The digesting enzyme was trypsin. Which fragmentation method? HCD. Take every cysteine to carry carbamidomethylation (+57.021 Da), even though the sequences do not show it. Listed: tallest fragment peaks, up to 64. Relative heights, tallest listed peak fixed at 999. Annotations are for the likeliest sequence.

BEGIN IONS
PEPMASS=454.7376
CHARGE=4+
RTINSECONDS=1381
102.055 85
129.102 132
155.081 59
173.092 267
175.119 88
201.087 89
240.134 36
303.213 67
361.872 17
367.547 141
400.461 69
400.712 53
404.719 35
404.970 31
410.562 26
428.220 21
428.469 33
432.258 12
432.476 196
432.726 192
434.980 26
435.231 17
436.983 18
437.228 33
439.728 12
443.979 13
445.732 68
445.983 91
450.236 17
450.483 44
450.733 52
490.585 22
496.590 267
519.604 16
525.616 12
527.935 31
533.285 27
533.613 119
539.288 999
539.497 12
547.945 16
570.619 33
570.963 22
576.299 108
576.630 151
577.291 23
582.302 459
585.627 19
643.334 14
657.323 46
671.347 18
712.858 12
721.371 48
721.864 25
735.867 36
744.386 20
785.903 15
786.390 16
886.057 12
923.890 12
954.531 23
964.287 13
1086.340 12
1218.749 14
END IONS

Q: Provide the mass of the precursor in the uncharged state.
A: The m/z less the proton mass (1.00728), all multiplied by 4, is 1814.921 Da.

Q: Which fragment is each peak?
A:
175.119  y1
303.213  y2
432.258  y3
367.547  y8+++
410.562  y9+++
744.386  y11++
496.590  y11+++
539.288  y12+++
404.719  y12++++
582.302  y13+++
201.087  b2
547.945  b13+++
671.347  y10-NH3++
735.867  y11-NH3++
173.092  a2
450.236  prec-H2O++++
450.483  prec-NH3++++
102.055  immonium E
404.970  y12++++ isotope
450.733  prec-NH3++++ isotope

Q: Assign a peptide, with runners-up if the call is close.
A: AEKEEENRRLEEKR (secure)